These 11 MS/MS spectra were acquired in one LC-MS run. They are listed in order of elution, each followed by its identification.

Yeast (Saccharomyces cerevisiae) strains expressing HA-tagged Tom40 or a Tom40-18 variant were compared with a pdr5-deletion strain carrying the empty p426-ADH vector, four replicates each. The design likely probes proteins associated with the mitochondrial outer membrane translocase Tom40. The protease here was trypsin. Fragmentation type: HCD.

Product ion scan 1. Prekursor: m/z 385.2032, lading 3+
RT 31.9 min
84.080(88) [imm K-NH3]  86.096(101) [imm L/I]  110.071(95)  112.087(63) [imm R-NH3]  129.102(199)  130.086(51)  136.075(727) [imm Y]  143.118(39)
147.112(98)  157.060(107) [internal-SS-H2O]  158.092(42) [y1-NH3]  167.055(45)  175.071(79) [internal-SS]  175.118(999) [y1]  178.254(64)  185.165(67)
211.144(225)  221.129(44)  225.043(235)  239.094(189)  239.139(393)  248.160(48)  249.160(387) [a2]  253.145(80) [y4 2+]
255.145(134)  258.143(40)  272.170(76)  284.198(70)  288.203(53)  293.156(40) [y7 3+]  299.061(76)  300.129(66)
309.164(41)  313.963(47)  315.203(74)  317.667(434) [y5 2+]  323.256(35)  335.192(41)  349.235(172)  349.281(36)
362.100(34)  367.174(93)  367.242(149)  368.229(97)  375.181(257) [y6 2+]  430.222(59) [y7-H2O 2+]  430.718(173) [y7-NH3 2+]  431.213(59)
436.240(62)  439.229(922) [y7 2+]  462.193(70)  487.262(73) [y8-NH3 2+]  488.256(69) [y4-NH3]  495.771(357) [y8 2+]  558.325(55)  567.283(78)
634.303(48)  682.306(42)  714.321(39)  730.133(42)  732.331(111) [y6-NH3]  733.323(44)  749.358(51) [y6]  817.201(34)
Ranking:
1) YIKDESSRR	very strong
Matched intensity: 59%

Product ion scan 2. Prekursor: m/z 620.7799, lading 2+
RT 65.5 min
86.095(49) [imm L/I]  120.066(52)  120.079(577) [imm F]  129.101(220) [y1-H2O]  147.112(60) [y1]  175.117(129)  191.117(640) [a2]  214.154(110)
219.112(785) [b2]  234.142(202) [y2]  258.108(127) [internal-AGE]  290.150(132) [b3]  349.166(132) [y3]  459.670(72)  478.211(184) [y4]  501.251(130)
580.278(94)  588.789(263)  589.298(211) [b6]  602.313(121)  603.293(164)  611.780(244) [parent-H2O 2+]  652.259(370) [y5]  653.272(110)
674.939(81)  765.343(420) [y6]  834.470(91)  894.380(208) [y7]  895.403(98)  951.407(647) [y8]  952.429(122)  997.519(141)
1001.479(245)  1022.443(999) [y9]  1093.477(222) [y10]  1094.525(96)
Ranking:
1) FAAGELC[+71.0371]EDSK	strong

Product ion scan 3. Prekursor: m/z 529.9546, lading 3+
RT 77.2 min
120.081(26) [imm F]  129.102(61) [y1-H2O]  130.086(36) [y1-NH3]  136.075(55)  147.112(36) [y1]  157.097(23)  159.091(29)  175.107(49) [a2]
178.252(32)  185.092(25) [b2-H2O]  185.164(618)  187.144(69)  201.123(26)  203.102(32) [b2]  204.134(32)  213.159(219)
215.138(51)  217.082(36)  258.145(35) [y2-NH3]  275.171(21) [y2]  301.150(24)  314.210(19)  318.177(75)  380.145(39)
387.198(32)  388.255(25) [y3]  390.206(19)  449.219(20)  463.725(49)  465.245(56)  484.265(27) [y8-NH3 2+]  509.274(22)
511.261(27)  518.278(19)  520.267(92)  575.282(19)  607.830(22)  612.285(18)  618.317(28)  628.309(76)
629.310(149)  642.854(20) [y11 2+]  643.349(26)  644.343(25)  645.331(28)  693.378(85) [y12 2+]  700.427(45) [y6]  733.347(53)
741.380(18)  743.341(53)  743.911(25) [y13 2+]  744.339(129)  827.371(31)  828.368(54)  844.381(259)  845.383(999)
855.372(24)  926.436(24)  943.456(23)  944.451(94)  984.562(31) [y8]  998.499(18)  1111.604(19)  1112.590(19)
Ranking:
1) TTTATQHFAQLLQK	strong
Matched intensity: 13%

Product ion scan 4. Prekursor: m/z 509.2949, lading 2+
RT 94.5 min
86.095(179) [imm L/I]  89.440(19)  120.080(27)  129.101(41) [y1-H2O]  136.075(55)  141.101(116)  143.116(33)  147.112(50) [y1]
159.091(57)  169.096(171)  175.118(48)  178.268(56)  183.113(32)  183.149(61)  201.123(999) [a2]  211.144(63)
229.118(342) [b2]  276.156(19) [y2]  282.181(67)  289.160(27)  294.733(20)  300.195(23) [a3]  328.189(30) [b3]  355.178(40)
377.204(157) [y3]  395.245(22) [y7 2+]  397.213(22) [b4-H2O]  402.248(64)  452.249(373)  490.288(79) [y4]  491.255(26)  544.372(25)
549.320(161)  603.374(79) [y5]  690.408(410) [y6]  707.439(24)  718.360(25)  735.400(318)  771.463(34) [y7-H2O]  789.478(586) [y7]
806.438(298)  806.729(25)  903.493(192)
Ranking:
1) DIVSLITEK	very strong
Matched intensity: 56%

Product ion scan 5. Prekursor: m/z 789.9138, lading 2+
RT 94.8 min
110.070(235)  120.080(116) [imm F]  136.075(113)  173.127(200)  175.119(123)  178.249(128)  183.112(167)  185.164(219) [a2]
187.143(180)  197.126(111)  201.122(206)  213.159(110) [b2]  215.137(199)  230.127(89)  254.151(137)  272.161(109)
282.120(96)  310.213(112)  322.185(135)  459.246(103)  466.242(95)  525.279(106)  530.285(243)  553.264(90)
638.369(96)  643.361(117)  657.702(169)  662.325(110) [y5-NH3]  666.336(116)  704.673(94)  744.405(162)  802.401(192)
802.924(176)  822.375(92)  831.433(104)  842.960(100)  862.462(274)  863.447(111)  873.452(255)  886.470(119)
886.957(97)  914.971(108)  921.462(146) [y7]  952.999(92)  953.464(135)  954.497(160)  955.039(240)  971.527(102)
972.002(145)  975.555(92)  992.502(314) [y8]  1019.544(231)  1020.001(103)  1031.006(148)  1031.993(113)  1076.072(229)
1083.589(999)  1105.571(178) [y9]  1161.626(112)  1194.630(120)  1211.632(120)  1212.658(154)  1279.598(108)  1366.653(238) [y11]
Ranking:
1) VISC[+71.0371]LAELQQFEK	strong
Looks chimeric with: LSALSGHPVIWVATHDSIGVGEDGPTHQPIETLAHFR (5+), giving 175.119 [y1] | 201.122 [b2] | 272.161 [b3] | 322.185 [y2] | 459.246 [y3] | 643.361 [y5] | 744.405 [y6] | 873.452 [y7] | 975.555 [b10] | 1083.589 [y9] | 1161.626 [b11]

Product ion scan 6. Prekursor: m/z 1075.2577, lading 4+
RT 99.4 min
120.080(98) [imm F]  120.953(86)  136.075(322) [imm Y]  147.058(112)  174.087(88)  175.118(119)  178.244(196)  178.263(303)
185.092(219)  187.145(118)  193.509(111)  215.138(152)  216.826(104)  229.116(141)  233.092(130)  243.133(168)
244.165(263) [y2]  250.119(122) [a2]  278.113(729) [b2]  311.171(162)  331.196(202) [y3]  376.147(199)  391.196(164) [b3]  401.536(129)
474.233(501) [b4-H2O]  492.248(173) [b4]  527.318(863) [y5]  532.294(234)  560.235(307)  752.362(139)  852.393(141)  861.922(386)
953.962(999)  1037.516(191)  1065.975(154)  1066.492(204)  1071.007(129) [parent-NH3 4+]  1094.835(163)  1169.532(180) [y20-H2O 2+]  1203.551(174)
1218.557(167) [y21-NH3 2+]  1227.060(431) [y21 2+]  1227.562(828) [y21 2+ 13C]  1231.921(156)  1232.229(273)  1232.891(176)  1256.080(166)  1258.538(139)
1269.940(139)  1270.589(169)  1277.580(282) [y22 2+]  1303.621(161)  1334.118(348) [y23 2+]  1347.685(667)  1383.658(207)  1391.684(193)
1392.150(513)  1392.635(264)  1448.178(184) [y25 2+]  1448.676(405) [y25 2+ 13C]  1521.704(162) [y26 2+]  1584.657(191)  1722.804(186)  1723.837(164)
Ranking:
1) YNLTISTSFDNFLDLTPSEEKESLC[+71.0371]REDAHEDPVSPK	strong

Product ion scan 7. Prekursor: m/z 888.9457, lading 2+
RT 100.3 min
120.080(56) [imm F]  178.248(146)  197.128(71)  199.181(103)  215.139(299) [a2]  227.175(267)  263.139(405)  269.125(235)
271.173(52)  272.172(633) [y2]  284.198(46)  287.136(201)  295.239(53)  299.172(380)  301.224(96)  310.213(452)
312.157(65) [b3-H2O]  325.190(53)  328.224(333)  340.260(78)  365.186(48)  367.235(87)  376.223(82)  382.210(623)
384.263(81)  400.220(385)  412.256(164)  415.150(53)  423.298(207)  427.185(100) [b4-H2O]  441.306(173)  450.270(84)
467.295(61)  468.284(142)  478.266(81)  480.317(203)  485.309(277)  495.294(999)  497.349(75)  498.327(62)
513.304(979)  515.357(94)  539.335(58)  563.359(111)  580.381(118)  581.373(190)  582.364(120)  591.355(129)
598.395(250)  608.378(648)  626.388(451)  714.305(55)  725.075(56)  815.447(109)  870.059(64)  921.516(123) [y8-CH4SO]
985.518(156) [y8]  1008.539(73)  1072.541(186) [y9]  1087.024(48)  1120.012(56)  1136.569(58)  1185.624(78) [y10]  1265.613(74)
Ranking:
1) EISDFLSPM(+15.99)LQLDPR	strong
Matched intensity: 14%

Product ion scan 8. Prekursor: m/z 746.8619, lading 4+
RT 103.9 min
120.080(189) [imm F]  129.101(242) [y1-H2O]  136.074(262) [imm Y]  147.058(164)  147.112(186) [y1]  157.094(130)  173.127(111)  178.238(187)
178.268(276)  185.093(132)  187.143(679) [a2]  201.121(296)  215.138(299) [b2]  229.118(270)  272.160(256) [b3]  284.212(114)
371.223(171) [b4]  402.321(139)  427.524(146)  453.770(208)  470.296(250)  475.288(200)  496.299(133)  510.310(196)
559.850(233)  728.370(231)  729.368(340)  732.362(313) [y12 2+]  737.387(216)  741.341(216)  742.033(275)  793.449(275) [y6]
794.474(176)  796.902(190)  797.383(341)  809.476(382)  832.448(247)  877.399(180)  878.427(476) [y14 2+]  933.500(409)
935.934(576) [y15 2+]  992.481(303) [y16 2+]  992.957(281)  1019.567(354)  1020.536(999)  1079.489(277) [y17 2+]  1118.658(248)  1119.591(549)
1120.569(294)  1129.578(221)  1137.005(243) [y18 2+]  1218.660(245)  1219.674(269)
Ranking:
1) TLGVIDIDC[+71.0371]LDYEGFDHVDKEFLEK	strong

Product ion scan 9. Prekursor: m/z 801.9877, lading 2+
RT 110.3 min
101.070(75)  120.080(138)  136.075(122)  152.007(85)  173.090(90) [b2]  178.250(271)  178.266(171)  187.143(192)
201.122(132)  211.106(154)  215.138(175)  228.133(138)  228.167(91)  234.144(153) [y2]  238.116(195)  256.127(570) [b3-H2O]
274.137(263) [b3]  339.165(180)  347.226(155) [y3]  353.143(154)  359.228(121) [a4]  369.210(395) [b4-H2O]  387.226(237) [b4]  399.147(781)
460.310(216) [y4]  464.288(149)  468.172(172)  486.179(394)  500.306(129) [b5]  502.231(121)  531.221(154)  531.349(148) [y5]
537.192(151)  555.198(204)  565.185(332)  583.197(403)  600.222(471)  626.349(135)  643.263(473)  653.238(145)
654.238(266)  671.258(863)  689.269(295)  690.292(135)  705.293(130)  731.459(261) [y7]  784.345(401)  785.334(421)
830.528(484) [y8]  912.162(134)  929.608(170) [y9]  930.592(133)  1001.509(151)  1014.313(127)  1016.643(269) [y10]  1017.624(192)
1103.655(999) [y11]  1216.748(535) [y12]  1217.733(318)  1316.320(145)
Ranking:
1) ATTLLSSVVSLALLSK	very strong
Matched intensity: 34%

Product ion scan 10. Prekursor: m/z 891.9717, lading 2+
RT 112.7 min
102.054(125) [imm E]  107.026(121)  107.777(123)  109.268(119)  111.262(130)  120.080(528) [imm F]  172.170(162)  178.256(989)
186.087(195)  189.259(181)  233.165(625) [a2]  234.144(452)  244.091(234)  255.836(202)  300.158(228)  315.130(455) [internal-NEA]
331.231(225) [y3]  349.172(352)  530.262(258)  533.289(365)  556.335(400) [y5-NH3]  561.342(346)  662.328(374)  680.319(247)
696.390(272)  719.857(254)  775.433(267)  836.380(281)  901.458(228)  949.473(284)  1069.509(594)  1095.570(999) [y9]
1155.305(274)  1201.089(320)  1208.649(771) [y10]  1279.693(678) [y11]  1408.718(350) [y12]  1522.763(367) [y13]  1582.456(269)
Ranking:
1) IFNEAIDYLMELAIK	strong
Matched intensity: 40%

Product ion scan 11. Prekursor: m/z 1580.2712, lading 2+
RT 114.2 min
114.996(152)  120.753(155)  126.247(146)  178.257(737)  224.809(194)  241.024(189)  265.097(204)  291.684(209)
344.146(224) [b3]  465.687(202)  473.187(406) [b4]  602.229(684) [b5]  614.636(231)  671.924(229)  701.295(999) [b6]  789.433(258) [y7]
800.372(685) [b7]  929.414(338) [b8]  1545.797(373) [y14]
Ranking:
1) (+42.01)-SDVEEVVEVQEETVVEQTAEVTIEDALK	strong
Matched intensity: 60%